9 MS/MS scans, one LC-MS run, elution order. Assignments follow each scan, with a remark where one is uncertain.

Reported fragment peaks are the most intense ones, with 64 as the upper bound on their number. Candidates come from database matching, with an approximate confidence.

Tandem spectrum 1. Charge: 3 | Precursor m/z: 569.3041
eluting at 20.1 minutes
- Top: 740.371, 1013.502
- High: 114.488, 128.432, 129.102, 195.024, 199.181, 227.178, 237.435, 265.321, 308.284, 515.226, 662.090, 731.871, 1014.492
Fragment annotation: 199.181 = a2 | 227.178 = b2 | 740.371 = y13^2 | 1013.502 = y9
Candidate sequences:
* LLKSNHPEDLQAANR [60%]

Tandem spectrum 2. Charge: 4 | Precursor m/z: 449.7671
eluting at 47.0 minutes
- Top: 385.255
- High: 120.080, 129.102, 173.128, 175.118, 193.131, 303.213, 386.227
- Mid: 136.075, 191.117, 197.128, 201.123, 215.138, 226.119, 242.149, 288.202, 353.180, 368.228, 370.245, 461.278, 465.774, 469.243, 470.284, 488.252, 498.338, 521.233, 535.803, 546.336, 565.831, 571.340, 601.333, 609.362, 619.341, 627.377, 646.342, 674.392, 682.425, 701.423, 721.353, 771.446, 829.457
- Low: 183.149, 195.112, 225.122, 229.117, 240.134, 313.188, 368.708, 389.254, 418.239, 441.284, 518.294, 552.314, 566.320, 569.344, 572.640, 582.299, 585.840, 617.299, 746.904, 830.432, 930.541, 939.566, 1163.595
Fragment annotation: 120.080 = b2-H2O^2 | 175.118 = y1 | 193.131 = y3^2 | 201.123 = int VE-CO | 229.117 = int VE | 240.134 = b2-NH3 | 242.149 = int QL | 288.202 = y2 | 313.188 = int QLA | 368.228 = y3-NH3 | 370.245 = b3 | 385.255 = y3 | 441.284 = b4 | 461.278 = b8-H2O^2 | 470.284 = b8^2 | 488.252 = int KEMV | 498.338 = y4 | 535.803 = b9^2 | 552.314 = b5-NH3 | 569.344 = b5 | 627.377 = y5 | 682.425 = b6 | 939.566 = b8
Candidate sequences:
* KQLAQIKEMVELPLR [99%]

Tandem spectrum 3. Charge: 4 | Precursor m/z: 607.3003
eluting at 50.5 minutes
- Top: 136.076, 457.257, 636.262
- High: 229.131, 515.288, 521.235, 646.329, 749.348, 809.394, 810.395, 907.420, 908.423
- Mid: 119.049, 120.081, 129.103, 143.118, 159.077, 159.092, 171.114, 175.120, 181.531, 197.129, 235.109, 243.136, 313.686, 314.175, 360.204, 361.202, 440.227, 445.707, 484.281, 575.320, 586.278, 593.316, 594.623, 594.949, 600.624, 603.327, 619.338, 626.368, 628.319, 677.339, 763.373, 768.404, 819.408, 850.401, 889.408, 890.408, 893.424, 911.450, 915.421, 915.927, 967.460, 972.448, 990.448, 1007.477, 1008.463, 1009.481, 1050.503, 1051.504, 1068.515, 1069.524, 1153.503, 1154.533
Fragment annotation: 136.076 = immonium Y | 143.118 = a2 | 171.114 = b2 | 175.120 = y1 | 229.131 = y4^2 | 314.175 = int LEA | 360.204 = y3 | 440.227 = y4-NH3 | 457.257 = y4 | 484.281 = b5 | 677.339 = y6 | 763.373 = y13^2 | 893.424 = y8 | 915.421 = y16^2 | 915.927 = y16^2 iso1 | 1007.477 = y18^2
Candidate sequences:
* AVLEALGSC(cam)LNNKYSEGYPGQR [90%]
Likely also present: KGTDIMYTGTLDC(cam)WR, 3+, precursor 606.28. Ions: 361.202 = y2 | 515.288 = b5 | 521.235 = y3 | 636.262 = y4 | 646.329 = b6 | 749.348 = y5 | 809.394 = b7 | 907.420 = y7 | 967.460 = b9 | 1008.463 = y8 | 1068.515 = b10

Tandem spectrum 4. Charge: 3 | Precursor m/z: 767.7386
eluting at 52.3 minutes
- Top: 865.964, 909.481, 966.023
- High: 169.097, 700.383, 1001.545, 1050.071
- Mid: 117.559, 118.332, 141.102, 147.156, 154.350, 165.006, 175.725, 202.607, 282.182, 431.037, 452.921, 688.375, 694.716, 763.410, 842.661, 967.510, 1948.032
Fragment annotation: 141.102 = int AP-CO | 169.097 = int AP | 282.182 = int PAL | 688.375 = y12^2 | 700.383 = y20^3 | 865.964 = y16^2 | 909.481 = y17^2 | 966.023 = y18^2 | 1001.545 = y19^2 | 1050.071 = y20^2
Candidate sequences:
* MAPALSGANLTSPRVPLSAYER [90%]

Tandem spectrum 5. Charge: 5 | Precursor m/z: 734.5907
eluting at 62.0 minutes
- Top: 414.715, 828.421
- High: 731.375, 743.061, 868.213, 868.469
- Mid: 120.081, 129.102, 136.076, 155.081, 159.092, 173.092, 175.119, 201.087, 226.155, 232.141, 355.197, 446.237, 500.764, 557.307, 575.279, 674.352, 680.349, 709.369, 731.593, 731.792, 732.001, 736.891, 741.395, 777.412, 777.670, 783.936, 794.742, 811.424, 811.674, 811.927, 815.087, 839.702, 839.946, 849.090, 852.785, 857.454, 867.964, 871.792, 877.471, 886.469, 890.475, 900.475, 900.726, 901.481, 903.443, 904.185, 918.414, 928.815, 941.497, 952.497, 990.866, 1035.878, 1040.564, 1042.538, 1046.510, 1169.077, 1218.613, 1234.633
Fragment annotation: 173.092 = a2 | 175.119 = y1 | 201.087 = b2 | 232.141 = y2 | 500.764 = b9^2 | 557.307 = b10^2 | 680.349 = y12^2 | 736.891 = y13^2 | 743.061 = y19^3 | 815.087 = y21^3 | 852.785 = y22^3 | 890.475 = y23^3 | 918.414 = y8 | 928.815 = y24^3 | 952.497 = y25^3 | 1035.878 = y27^3 | 1042.538 = b18^2 | 1046.510 = y9
Candidate sequences:
* AEIIHHLADLLTDQRDEILLANKKDLEEAEGR [90%]

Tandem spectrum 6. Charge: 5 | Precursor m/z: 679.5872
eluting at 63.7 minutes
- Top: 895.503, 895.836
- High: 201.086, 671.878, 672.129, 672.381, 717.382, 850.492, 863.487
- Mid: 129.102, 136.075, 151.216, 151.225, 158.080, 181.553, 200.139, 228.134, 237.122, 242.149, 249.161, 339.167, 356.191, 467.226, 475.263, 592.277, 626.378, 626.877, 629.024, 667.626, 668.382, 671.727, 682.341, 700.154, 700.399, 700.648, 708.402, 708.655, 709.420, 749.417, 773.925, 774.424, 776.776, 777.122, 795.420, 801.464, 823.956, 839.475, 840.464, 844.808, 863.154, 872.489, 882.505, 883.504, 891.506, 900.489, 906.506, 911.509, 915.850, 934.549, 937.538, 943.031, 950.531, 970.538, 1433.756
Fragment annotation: 242.149 = b3 | 467.226 = b5-NH3 | 682.341 = y6 | 717.382 = y13^2 | 773.925 = y14^2 | 774.424 = y14^2 iso1 | 776.776 = y23^3 | 795.420 = y7 | 839.475 = y25^3 | 863.154 = y26^3 | 863.487 = y26^3 iso1 | 895.503 = y27^3 | 895.836 = y27^3 iso1 | 1433.756 = y13
Candidate sequences:
* GALQNIIPASTGAAKAVGKVIPELNGKLTGMAFR [90%]

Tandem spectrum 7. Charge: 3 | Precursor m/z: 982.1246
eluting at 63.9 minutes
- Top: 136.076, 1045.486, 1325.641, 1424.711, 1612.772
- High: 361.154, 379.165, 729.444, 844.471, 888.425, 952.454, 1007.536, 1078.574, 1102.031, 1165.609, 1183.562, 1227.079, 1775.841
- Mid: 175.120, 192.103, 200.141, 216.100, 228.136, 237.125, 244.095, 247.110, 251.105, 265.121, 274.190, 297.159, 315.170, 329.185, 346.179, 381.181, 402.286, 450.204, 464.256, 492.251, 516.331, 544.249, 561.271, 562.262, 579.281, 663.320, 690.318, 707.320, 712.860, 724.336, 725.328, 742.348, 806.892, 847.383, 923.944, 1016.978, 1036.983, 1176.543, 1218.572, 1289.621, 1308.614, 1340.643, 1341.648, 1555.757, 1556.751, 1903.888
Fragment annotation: 136.076 = immonium Y | 175.120 = y1 | 200.141 = int NL-CO | 216.100 = int TN | 228.136 = int NL | 237.125 = a2 | 244.095 = int GEG | 247.110 = b2-H2O | 251.105 = int SY | 265.121 = b2 | 274.190 = y2 | 297.159 = int NLS-H2O | 315.170 = int NLS | 329.185 = int TNL | 361.154 = b3-H2O | 379.165 = b3 | 402.286 = y3 | 464.256 = a4 | 492.251 = b4 | 516.331 = y4 | 561.271 = b5-H2O | 562.262 = b5-NH3 | 579.281 = b5 | 663.320 = y11^2 | 712.860 = y12^2 | 724.336 = b6-H2O | 725.328 = b6-NH3 | 729.444 = y6 | 742.348 = b6 | 806.892 = y14^2 | 844.471 = y7 | 888.425 = y15^2 | 923.944 = y16^2 | 952.454 = y17^2 | 1007.536 = y8 | 1016.978 = y18^2 | 1036.983 = y19-NH3^2 | 1045.486 = y19^2 | 1078.574 = y9 | 1102.031 = y20^2 | 1165.609 = y10 | 1183.562 = y21^2 | 1218.572 = y22-NH3^2 | 1227.079 = y22^2 | 1308.614 = y11-NH3 | 1325.641 = y11 | 1340.643 = y24^2 | 1424.711 = y12 | 1555.757 = y13 | 1556.751 = y13 iso1 | 1612.772 = y14 | 1775.841 = y15 | 1903.888 = y17
Candidate sequences:
* YTNLSYIGEGAYGMVC(cam)SAYDNVNKVR [99%]

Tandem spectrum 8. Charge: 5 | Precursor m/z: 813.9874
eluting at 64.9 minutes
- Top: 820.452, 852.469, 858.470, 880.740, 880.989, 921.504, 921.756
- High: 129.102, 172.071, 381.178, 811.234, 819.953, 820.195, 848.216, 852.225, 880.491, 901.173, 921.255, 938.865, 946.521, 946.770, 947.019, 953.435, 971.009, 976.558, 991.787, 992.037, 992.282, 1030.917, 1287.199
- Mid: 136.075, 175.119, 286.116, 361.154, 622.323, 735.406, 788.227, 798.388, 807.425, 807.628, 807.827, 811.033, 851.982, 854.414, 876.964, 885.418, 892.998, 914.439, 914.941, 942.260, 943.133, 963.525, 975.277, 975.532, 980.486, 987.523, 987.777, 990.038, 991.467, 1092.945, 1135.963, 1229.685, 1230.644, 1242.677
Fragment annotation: 136.075 = immonium Y | 175.119 = y1 | 361.154 = b3 | 798.388 = y6 | 854.414 = b8 | 885.418 = y7 | 914.439 = y16^2 | 914.941 = y16^2 iso1 | 953.435 = y24^3 | 980.486 = y8-H2O
Candidate sequences:
* TVC(cam)LPPADLQLPDWTEC(cam)ELSGYGKHEALSPFYSER [60%]

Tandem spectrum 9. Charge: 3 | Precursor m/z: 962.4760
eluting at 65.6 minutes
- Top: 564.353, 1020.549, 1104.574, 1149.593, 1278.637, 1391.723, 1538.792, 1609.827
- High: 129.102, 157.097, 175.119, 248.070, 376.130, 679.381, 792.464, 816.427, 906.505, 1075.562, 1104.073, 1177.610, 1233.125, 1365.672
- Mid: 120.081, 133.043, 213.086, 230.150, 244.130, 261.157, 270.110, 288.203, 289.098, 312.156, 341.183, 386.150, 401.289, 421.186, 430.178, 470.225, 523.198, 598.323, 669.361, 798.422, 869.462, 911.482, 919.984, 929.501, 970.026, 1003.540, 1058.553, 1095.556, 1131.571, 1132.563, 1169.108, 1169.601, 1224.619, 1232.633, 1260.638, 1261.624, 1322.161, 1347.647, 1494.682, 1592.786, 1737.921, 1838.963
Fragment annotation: 120.081 = immonium F | 129.102 = a2 | 133.043 = immonium C(cam) | 157.097 = b2 | 175.119 = y1 | 213.086 = int PD | 230.150 = int TK | 244.130 = b3 | 248.070 = int SC(cam) | 270.110 = int GPD | 288.203 = y2 | 289.098 = int C(cam)Q | 312.156 = int PDV | 376.130 = int SC(cam)Q | 386.150 = b4-H2O | 401.289 = y3 | 523.198 = int SC(cam)QF | 564.353 = y4 | 679.381 = y5 | 792.464 = y6 | 869.462 = y14^2 | 906.505 = y7 | 911.482 = y15-NH3^2 | 919.984 = y15^2 | 1020.549 = y8 | 1075.562 = y18^2 | 1095.556 = y19-NH3^2 | 1104.073 = y19^2 | 1104.574 = y19^2 iso1 | 1131.571 = y9-H2O | 1132.563 = y9-NH3 | 1149.593 = y9 | 1169.108 = y20-NH3^2 | 1169.601 = y20-NH3^2 iso1 | 1177.610 = y20^2 | 1232.633 = y21-H2O^2 | 1233.125 = y21-NH3^2 | 1260.638 = y10-H2O | 1261.624 = y10-NH3 | 1278.637 = y10 | 1347.647 = b13 | 1391.723 = y11 | 1538.792 = y12 | 1592.786 = y13-NH3 | 1609.827 = y13 | 1737.921 = y14 | 1838.963 = y15
Candidate sequences:
* GVSC(cam)QFGPDVTKAFLEENNLDYIIR [99%]

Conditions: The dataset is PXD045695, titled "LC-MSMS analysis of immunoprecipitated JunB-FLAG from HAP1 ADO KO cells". The sample analysed here came from Homo sapiens. The sample: strain: HAP1; material: cells; genotype: ADO knockout, transfected with JUNB-FLAG plasmid; health: chronic myelogenous leukemia derived cell line; treatment: non-targeting control siRNA; dose: 25 nM siRNA; medium: IMDM; extract: JUNB-FLAG immunoprecipitation (Flag-Trap), Arg-C digest. Mass spectrometer Orbitrap Eclipse, fragmentation HCD.